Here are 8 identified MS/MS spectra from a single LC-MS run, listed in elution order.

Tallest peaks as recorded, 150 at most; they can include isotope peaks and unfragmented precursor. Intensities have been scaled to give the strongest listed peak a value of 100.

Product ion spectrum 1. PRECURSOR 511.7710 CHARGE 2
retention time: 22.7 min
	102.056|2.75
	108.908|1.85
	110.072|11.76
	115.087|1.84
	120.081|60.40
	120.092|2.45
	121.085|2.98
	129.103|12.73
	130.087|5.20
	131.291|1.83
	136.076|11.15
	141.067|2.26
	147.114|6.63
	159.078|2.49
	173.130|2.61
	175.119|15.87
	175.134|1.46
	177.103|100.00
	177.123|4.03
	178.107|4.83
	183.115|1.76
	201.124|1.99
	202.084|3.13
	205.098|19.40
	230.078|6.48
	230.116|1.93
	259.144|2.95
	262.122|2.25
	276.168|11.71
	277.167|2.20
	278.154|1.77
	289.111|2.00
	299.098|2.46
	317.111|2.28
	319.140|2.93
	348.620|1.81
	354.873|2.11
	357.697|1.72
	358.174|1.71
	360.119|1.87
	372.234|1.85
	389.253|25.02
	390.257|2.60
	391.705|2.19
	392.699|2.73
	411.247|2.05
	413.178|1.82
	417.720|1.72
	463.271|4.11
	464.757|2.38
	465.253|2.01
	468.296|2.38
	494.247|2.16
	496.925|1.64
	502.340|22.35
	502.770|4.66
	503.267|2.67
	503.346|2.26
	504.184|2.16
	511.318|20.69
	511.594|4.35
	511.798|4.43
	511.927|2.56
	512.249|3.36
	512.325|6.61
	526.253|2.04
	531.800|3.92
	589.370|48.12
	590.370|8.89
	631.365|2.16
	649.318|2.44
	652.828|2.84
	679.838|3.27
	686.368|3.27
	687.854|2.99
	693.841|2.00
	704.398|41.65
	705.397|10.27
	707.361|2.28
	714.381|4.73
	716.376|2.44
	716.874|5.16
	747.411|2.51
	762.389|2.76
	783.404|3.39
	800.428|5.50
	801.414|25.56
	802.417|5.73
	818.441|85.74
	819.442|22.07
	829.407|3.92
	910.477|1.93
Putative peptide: GFNDSLLTR [99%]
Bond coverage: 7 of 8
Protein's organism: Acididesulfobacillus acetoxydans
Assigned peaks:
ion	m/z
imm(F)	120.081
imm(F) M+1	121.085
internal SL-CO	173.130
y1+	175.119
a2+	177.103
a2+ M+1	178.107
internal SL-H2O	183.115
internal SL	201.124
internal ND-CO	202.084
b2+	205.098
internal ND	230.078
y2-NH3+	259.144
internal FN	262.122
y2+	276.168
internal NDS-H2O	299.098
internal NDS	317.111
b3+	319.140
y3+	389.253
y3+ M+1	390.257
y4+	502.340
precursor-H2O++	502.770
precursor-H2O++ M+1	503.267
y4+ M+1	503.346
y5+	589.370
y5+ M+1	590.370
y6+	704.398
y6+ M+1	705.397
y7-H2O+	800.428
y7-NH3+	801.414
y7-NH3+ M+1	802.417
y7+	818.441
y7+ M+1	819.442

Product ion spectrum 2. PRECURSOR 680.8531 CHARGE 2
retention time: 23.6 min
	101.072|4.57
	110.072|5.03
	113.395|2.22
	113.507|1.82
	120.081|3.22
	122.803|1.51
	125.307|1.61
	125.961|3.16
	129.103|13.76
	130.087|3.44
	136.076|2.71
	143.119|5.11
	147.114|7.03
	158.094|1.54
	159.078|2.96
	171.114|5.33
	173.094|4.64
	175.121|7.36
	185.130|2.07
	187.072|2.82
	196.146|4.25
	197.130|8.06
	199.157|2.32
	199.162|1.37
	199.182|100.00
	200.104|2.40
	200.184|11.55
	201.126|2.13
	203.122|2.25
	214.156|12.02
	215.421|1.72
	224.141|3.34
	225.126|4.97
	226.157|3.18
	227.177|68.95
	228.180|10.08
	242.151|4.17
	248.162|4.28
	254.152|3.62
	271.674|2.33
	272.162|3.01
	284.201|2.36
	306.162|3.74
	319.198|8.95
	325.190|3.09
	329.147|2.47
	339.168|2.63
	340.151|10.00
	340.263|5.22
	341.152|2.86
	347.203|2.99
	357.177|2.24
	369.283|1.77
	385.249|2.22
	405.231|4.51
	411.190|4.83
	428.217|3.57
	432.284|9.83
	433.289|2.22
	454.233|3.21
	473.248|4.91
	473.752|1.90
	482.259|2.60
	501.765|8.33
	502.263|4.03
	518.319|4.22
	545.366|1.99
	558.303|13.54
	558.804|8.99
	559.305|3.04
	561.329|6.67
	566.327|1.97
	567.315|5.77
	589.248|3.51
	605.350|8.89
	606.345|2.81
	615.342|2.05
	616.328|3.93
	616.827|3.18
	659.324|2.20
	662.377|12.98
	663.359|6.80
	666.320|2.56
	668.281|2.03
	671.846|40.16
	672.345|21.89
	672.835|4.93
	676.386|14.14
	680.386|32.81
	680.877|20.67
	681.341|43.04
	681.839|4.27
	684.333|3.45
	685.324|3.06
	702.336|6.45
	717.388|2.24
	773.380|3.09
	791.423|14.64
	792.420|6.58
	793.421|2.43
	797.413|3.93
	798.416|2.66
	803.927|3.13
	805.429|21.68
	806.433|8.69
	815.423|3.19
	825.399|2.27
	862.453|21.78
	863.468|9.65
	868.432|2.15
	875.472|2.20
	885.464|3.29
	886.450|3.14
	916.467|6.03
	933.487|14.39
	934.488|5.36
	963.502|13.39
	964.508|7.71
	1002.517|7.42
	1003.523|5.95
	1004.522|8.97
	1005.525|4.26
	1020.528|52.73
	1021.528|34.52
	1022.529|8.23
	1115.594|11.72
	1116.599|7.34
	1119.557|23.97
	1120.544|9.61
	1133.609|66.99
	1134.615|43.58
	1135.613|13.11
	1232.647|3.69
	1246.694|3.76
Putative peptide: QLDAQEASLVMR [99%]
Bond coverage: 11 of 11
Protein's organism: Acididesulfobacillus acetoxydans
Assigned peaks:
ion	m/z
a1+	101.072
y1-NH3+	158.094
y1+	175.121
a2+	214.156
b2-H2O+	224.141
b2-NH3+	225.126
b2+	242.151
internal ASL-H2O	254.152
internal ASL	272.162
y2+	306.162
internal AQE	329.147
b3-H2O+	339.168
b3-NH3+	340.151
b3-NH3+ M+1	341.152
b3+	357.177
y3+	405.231
b4-NH3+	411.190
b4+	428.217
y4+	518.319
y5+	605.350
precursor-H2O++	671.846
precursor-H2O++ M+1	672.345
y6+	676.386
b6+	685.324
y7+	805.429
y7+ M+1	806.433
y8-NH3+	916.467
y8+	933.487
y8+ M+1	934.488
y9+	1004.522
y9+ M+1	1005.525
y10+	1119.557
y11+	1232.647
Probably mixed in: IILGTAETEIATK, charge 2, m/z 680.39; its peaks: y1+ 147.114, b2+ 227.177, y2+ 248.162, y3+ 319.198, b3+ 340.263, y4+ 432.284, y5+ 561.329, y6+ 662.377, y7+ 791.423, y8+ 862.453, y9+ 963.502, y10+ 1020.528, y11+ 1133.609, y12+ 1246.694

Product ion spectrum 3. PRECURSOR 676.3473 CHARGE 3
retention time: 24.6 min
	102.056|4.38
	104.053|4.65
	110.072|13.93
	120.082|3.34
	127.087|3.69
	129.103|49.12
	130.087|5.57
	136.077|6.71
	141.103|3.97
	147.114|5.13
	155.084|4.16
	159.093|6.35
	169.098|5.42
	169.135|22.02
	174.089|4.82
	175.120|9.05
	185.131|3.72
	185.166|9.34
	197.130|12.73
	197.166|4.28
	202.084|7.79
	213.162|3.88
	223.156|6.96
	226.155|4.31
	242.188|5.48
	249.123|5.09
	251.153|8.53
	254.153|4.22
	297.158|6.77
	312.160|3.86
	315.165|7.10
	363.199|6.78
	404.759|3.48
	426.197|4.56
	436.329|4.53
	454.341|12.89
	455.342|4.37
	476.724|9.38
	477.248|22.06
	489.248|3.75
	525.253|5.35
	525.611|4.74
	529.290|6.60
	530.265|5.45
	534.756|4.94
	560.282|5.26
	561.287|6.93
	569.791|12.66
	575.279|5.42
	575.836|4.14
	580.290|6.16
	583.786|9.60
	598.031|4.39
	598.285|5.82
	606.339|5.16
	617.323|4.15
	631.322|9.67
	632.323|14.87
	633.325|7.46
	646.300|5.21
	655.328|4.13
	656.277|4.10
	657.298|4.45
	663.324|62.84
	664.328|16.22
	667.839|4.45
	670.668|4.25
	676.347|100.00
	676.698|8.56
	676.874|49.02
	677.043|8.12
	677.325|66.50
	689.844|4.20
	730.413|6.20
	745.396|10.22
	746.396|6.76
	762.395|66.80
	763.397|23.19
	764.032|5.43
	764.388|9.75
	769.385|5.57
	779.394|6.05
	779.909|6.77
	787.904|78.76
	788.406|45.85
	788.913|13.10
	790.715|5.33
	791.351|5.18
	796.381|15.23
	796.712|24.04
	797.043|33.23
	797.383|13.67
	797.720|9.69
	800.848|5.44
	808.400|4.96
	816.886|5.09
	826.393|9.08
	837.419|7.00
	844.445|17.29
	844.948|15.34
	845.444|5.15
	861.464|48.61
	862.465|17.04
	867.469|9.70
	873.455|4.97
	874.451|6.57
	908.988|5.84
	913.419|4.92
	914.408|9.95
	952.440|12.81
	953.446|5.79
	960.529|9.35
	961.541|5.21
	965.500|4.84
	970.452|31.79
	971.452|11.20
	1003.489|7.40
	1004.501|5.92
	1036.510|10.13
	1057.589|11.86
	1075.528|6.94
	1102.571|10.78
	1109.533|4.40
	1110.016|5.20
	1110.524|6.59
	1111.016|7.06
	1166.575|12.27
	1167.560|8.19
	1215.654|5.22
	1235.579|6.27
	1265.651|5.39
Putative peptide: GAMHGTTLGSGPVVVWNSTR [99%]
Bond coverage: 12 of 19
Protein's organism: Acididesulfobacillus acetoxydans
Assigned peaks:
ion	m/z
imm(M)	104.053
imm(H)	110.072
imm(W)	159.093
y1+	175.120
internal GSG	202.084
internal GPV	254.153
y3+	363.199
b11-H2O++	476.724
y4+	477.248
b12-H2O++	525.253
y9++	529.290
b13++	583.786
y5-NH3+	646.300
b7+	656.277
y5+	663.324
y5+ M+1	664.328
precursor-NH3+++	670.668
precursor+++	676.347
y6+	762.395
y6+ M+1	763.397
b8+	769.385
b9+	826.393
y7-NH3+	844.445
y7-NH3+ M+1	845.444
y7+	861.464
y7+ M+1	862.465
b10+	913.419
b11-H2O+	952.440
b11-H2O+ M+1	953.446
y8+	960.529
y8+ M+1	961.541
b11+	970.452
b11+ M+1	971.452
y9+	1057.589
b13+	1166.575
b14+	1265.651

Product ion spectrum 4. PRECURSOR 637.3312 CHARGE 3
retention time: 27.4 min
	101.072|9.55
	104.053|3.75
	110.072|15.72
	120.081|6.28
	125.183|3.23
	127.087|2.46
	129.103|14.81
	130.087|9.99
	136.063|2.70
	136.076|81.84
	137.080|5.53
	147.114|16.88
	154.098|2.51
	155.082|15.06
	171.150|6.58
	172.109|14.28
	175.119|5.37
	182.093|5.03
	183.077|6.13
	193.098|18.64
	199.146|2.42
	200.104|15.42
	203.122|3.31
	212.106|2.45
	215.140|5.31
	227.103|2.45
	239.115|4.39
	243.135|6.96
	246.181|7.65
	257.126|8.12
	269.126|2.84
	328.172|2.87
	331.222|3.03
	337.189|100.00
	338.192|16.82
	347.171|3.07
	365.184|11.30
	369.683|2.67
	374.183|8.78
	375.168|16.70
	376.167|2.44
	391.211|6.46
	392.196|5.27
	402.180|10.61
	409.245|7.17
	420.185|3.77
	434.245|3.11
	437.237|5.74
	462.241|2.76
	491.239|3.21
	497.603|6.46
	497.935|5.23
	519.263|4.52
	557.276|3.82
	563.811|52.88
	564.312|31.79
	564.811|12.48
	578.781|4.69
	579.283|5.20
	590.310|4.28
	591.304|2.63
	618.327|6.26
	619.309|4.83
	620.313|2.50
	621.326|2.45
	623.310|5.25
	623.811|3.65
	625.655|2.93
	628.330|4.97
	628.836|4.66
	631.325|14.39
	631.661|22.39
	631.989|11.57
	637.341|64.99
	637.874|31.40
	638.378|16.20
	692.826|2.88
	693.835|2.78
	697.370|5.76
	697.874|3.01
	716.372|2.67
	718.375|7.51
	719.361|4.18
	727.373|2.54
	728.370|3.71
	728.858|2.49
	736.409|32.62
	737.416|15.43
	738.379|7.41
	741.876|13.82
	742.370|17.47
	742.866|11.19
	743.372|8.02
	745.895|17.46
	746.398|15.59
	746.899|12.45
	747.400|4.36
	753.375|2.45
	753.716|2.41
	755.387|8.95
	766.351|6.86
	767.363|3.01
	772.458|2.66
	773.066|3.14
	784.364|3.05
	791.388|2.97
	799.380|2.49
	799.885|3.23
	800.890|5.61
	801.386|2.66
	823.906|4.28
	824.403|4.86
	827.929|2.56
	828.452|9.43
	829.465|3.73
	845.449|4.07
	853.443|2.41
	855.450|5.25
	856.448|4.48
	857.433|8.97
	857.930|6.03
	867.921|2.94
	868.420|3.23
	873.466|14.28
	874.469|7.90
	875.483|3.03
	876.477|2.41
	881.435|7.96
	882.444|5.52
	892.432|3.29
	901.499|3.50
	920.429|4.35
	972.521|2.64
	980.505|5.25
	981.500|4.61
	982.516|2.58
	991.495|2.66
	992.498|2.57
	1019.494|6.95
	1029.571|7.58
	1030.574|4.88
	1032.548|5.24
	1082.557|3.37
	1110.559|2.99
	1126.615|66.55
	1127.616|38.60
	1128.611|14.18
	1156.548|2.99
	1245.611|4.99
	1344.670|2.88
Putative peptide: [Gln->pyro-Glu]-QAGYPNGLPGVHPMVYVK [99%]
Bond coverage: 9 of 17
Protein's organism: Acididesulfobacillus acetoxydans
Assigned peaks:
ion	m/z
imm(Q)	101.072
imm(M)	104.053
imm(H)	110.072
y1-H2O+	129.103
y1-NH3+	130.087
imm(Y)	136.076
imm(Y) M+1	137.080
y1+	147.114
a2+	155.082
b2+	183.077
a3+	212.106
y2+	246.181
internal PNG	269.126
internal PMV	328.172
internal YPN	375.168
internal PGVH	391.211
y3+	409.245
y7++	437.237
y10++	563.811
y10++ M+1	564.312
y10++ M+2	564.811
b12-H2O++	578.781
b12-NH3++	579.283
internal PGVHPM	619.309
internal PGVHPM M+1	620.313
precursor-H2O+++	631.325
precursor-NH3+++	631.661
b14-H2O++	692.826
y13-NH3++	697.370
y13-NH3++ M+1	697.874
y6+	736.409
y6+ M+1	737.416
b15-H2O++	742.370
b15-H2O++ M+1	742.866
b15-H2O++ M+2	743.372
y14-NH3++	745.895
y14-NH3++ M+1	746.398
y14-NH3++ M+2	746.899
y14-NH3++ M+3	747.400
b8-H2O+	766.351
b8+	784.364
b16-H2O++	823.906
b16-H2O++ M+1	824.403
y7+	873.466
y7+ M+1	874.469
b10-H2O+	920.429
y8+	972.521
b11-H2O+	1019.494
y9+	1029.571
y9+ M+1	1030.574
y10+	1126.615
y10+ M+1	1127.616
y10+ M+2	1128.611
b12-H2O+	1156.548

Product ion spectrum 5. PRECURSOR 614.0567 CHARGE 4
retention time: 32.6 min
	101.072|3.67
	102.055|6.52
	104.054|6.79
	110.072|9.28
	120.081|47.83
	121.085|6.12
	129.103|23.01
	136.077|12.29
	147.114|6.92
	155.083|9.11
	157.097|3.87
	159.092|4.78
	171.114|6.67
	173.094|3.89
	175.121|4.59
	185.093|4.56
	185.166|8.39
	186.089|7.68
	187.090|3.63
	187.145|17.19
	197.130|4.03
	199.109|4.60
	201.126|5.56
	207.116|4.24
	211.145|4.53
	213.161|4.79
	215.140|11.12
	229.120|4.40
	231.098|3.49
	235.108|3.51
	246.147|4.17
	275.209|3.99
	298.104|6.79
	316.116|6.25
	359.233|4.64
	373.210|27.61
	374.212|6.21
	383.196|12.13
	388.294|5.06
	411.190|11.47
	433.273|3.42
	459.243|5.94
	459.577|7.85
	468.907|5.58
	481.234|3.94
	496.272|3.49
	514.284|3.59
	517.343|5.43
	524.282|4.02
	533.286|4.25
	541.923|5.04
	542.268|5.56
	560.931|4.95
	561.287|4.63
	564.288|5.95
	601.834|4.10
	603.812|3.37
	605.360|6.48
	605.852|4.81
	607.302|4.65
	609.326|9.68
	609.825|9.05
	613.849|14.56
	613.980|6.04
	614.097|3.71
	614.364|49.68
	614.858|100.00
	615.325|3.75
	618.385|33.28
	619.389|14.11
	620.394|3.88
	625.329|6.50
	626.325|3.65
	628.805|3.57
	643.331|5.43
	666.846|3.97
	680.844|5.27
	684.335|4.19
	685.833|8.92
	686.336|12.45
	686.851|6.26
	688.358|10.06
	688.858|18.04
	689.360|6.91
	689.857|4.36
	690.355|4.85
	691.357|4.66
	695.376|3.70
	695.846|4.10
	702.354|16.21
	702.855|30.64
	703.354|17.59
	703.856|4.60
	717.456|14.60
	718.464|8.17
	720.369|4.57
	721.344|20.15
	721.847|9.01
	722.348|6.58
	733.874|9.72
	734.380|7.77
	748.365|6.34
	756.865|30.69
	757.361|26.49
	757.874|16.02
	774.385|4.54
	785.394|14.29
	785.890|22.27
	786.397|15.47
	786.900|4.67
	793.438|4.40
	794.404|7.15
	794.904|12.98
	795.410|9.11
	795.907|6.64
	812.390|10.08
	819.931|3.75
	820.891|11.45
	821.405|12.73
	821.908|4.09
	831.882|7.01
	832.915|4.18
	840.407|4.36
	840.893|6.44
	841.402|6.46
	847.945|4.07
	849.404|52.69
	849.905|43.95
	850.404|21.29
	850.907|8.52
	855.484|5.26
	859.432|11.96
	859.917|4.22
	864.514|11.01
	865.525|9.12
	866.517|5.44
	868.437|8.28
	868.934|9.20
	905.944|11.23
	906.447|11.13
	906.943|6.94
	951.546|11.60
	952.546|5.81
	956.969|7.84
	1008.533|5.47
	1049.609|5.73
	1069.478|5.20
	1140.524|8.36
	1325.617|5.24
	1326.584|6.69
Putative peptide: EADLLTLGQAADTVREEMHPEK [90%]
Bond coverage: 9 of 21
Protein's organism: Acididesulfobacillus acetoxydans
Assigned peaks:
ion	m/z
imm(Q)	101.072
a1+	102.055
imm(M)	104.054
imm(H)	110.072
y1-H2O+	129.103
y1+	147.114
a2+	173.094
b3-H2O+	298.104
b3+	316.116
y3+	373.210
y3+ M+1	374.212
b4-H2O+	411.190
y12+++	481.234
b6-H2O+	625.329
b6+	643.331
y11++	685.833
y11++ M+1	686.336
y12++	721.344
y12++ M+1	721.847
y12++ M+2	722.348
y13++	756.865
y13++ M+1	757.361
y14++	820.891
y15-H2O++	840.407
y15-NH3++	840.893
y15-NH3++ M+1	841.402
y15++	849.404
y15++ M+1	849.905
y15++ M+2	850.404
y15++ M+3	850.907
y16++	905.944
y16++ M+1	906.447
y16++ M+2	906.943

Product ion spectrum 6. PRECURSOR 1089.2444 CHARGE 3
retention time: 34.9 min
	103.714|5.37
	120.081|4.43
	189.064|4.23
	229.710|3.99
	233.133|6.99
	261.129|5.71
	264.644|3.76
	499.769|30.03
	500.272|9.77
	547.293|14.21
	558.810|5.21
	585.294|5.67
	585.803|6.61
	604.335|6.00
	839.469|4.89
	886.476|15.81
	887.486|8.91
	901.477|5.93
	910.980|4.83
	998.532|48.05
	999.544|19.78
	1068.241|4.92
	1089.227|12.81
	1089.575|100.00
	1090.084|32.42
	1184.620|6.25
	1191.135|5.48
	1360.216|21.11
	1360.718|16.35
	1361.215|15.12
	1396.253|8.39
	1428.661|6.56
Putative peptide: M[Oxidation]ISKAPEIPADIITLDLEDSVPPAEKETAR [90%]
Bond coverage: 8 of 29
Protein's organism: Acididesulfobacillus acetoxydans
Assigned peaks:
ion	m/z
a2+	233.133
b2+	261.129
y9++	499.769
y9++ M+1	500.272
b5+	547.293
b11++	585.294
y5+	604.335
b8+	886.476
b8+ M+1	887.486
y8+	901.477
b17-NH3++	910.980
y9+	998.532
y9+ M+1	999.544
y11+	1184.620
y25++	1360.216
y25++ M+1	1360.718
y25++ M+2	1361.215

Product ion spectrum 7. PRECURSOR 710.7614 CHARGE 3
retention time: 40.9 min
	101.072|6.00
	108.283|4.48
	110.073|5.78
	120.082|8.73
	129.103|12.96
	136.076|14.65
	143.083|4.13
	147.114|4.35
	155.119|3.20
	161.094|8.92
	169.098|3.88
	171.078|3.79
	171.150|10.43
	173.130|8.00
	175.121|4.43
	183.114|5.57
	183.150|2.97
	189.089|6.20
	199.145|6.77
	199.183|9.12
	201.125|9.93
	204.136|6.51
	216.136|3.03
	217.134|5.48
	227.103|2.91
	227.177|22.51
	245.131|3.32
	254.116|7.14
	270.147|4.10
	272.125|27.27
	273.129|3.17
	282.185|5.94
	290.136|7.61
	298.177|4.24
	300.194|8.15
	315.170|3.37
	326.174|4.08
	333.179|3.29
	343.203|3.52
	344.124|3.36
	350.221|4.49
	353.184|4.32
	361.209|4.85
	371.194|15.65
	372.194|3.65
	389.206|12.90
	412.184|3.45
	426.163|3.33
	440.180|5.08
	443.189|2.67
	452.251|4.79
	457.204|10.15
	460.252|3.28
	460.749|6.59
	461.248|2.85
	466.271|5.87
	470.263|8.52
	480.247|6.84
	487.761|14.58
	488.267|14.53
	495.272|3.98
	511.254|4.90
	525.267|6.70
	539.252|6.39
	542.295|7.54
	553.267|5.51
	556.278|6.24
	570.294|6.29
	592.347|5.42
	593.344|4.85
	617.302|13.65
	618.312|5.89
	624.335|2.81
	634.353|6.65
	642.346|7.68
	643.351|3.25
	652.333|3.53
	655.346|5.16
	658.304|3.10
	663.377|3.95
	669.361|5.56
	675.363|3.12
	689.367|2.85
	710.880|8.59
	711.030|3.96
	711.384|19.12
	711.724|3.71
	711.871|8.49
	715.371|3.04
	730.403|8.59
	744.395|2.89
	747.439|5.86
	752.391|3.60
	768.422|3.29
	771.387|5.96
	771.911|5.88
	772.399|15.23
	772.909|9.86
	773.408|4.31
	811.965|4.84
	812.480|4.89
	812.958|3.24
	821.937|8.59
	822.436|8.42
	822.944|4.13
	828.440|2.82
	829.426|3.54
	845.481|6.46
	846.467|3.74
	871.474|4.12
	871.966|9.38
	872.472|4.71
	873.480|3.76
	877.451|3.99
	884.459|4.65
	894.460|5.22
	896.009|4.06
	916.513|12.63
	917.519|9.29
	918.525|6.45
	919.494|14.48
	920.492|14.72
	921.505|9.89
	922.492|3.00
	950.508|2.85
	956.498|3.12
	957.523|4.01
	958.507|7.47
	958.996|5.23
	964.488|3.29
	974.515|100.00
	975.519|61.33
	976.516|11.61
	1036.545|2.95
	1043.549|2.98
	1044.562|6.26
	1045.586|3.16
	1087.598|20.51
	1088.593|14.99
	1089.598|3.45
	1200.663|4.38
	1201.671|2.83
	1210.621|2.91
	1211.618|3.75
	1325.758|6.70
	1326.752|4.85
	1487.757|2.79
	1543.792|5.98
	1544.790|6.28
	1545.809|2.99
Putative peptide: LLIPAPLSPALQADLQATAVK [90%]
Bond coverage: 8 of 20
Protein's organism: Acididesulfobacillus acetoxydans
Assigned peaks:
ion	m/z
imm(Q)	101.072
y1-H2O+	129.103
y1+	147.114
a2+	199.183
y4-NH3++	201.125
b2+	227.177
y3-NH3+	300.194
y13++	663.377
y16++	811.965
y8+	845.481
y18++	896.009
y9+	916.513
y9+ M+1	917.519
y9+ M+2	918.525
y10+	1044.562
y13+	1325.758
y13+ M+1	1326.752
Probably mixed in: TSTVVVGGDNLLPFLHFEGK, charge 3, m/z 710.72; its peaks: b2+ 189.089, y2+ 204.136, b3+ 290.136, y3+ 333.179, b4+ 389.206, y4+ 480.247, y8+ 974.515, b11+ 1043.549, y9+ 1087.598, y14+ 1543.792

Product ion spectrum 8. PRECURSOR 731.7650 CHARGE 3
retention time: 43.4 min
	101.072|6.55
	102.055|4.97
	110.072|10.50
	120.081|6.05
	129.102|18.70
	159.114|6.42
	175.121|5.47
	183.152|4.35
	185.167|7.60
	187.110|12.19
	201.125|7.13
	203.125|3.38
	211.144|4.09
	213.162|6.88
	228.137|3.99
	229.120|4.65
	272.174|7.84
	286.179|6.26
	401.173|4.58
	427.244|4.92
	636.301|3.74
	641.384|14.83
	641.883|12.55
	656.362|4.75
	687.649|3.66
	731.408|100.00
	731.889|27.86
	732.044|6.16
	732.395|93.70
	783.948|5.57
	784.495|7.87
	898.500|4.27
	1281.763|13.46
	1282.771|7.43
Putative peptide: SVVLDLGDIPALLVNEKEIR [90%]
Bond coverage: 5 of 19
Protein's organism: Acididesulfobacillus acetoxydans
Assigned peaks:
ion	m/z
imm(E)	102.055
a2+	159.114
y1+	175.121
b2+	187.110
b3+	286.179
internal DLGD	401.173
y11++	641.384
y11++ M+1	641.883
y14++	783.948
y11+	1281.763
y11+ M+1	1282.771

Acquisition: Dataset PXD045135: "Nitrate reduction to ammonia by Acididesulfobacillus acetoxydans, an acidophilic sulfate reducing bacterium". The sample originates from Acididesulfobacillus acetoxydans. The sample: strain: DSM 29876; material: cells; medium: anoxic basal medium with glycerol and yeast extract; time: mid-exponential phase; treatment: nitrate as electron acceptor (20 mM nitrate). Peptides were produced with trypsin as the protease. Spectra from Orbitrap Exploris 480, fragmentation method HCD.